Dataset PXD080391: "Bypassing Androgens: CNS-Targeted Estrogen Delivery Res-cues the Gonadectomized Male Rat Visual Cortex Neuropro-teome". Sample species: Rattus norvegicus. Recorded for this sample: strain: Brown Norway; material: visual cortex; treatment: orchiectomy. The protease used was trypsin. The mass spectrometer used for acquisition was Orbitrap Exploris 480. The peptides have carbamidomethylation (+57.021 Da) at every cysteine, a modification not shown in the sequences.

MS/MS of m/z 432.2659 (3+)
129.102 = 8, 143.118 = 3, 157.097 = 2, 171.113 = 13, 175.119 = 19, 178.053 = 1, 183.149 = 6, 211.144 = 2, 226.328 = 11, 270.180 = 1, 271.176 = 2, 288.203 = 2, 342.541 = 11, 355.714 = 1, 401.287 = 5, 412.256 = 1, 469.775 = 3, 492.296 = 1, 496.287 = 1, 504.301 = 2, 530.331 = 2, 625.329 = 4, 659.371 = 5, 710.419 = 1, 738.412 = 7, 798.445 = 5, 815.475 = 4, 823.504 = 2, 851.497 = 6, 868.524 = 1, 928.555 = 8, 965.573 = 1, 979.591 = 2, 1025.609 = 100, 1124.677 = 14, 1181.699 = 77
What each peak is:
y1 175.12
y2 288.20
y3 401.29
y4 530.33
y5 659.37
y6 815.48
y7 928.56
y8 1025.61
y8+++ 342.54
y9 1124.68
y10 1181.70
b2 171.11
b3 270.18
b9++ 504.30
y2-NH3 271.18
y6-NH3 798.45
a2 143.12
internal-GV-CO 129.10
internal-GV 157.10
internal-PI-CO 183.15
internal-PI 211.14
internal-PIRE 496.29
internal-PIREE 625.33
internal-PIREEL 738.41
Likeliest peptide: LGVPIREELLR
How sure: high
Next best: n/a
Calculated monoisotopic mass: 1293.7769 Da
Mass error: -0.8 ppm
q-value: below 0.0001
Protein match: Na(+)/H(+) exchange regulatory cofactor NHE-RF1 (Nherf1, Q9JJ19)
Residues: 102-112
Measured neutral mass: 1293.776 Da